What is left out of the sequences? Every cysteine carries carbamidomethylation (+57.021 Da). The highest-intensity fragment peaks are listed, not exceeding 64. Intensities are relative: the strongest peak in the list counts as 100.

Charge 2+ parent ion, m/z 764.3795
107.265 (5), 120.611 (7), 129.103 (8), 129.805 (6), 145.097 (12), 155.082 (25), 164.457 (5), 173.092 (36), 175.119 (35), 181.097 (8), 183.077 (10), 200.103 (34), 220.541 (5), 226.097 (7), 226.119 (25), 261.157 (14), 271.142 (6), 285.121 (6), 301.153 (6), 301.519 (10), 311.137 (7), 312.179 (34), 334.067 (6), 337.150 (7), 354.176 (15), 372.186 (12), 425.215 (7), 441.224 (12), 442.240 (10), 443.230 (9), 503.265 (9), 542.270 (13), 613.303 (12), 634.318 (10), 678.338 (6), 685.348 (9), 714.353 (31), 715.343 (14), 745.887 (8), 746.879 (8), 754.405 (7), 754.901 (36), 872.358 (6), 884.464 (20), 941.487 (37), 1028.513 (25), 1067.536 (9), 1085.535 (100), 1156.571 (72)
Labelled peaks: y1 = 175.119; y2 = 312.179; y3 = 441.224; y4 = 542.270; y5 = 613.303; y6 = 714.353; y8 = 884.464; y9 = 941.487; y10 = 1028.513; y11 = 1085.535; y12 = 1156.571; y14++ = 678.338; b2 = 173.092; b4 = 372.186; b5 = 443.230; b2-H2O = 155.082; b3-H2O = 226.119; b4-H2O = 354.176; b5-H2O = 425.215; a2 = 145.097; internal AQ = 200.103; internal AQA = 271.142; internal TAQ = 301.153
Sequences that fit: {"ATAQAGSGGLTATEHR": "99%"}
Precursor mass error: +0.5 ppm
Cleavages seen: 12 of 15
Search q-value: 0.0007
Protein's organism: Streptomyces peucetius
Observed mass: 1526.744 Da

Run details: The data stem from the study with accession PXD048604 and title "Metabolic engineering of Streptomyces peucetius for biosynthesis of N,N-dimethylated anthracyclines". The sample analysed here came from Streptomyces peucetius subsp. caesius. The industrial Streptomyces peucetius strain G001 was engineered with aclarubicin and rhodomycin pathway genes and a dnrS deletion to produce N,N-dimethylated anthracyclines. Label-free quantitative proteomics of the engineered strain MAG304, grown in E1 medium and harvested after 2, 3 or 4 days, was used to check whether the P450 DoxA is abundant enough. Proteins were digested with trypsin. Instrument = Q Exactive HF; fragmentation = HCD.